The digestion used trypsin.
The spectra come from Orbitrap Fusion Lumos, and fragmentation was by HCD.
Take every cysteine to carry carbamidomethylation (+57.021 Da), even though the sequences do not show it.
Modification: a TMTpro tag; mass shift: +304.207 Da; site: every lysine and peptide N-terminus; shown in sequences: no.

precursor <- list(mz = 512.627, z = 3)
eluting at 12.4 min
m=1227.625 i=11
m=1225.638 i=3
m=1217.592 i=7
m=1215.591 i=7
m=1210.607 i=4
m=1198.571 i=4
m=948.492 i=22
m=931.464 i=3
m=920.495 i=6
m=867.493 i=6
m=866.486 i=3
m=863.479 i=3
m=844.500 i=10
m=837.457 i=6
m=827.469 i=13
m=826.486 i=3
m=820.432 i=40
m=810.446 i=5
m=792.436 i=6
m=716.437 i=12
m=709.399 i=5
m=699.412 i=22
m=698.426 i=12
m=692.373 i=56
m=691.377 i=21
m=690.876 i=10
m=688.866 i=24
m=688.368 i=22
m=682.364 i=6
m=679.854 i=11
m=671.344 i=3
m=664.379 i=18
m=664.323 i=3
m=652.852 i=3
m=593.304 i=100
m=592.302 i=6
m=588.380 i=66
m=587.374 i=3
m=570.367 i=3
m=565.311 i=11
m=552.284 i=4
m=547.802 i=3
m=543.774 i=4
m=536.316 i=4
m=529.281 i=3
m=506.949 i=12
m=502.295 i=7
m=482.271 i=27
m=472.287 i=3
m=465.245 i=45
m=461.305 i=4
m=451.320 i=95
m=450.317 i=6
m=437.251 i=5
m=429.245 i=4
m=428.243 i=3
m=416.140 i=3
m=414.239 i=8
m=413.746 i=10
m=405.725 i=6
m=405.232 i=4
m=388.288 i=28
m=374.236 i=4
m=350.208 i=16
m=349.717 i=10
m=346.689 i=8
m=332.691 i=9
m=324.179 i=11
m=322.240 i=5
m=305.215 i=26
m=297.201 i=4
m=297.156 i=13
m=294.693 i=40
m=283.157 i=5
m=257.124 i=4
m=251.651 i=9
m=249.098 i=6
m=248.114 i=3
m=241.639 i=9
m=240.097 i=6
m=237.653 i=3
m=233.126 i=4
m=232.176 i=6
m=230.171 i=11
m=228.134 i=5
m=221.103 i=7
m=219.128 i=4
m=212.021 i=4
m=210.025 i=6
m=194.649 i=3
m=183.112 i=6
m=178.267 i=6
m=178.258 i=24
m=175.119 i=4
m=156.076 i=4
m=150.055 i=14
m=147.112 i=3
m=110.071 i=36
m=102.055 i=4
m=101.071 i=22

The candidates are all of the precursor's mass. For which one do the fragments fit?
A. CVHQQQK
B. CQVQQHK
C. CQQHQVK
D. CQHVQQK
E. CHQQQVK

B - CQVQQHK.

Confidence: 0.99
Peak labels: b2+ = 593.304, y1+ = 451.320, y2+ = 588.380, b3+ = 692.373, b1+ = 465.245, y2++ = 294.693, b4+ = 820.432, immonium H = 110.071, cleaved tag = 305.215, immonium Q = 101.071, y3-NH3+ = 699.412, b5+ = 948.492, a3+ = 664.379, y3-NH3++ = 350.208, y4-NH3+ = 827.469, y3+ = 716.437, y3-H2O+ = 698.426, precursor-NH3+++ = 506.949, a2+ = 565.311, y4+ = 844.500, y4-NH3++ = 414.239, a5+ = 920.495, a4+ = 792.436, a1+ = 437.251, QV internal = 228.134, QQ internal = 257.124, y6++ = 536.316, y2-H2O+ = 570.367, b5-NH3+ = 931.464, y4-H2O+ = 826.486, y5++ = 472.287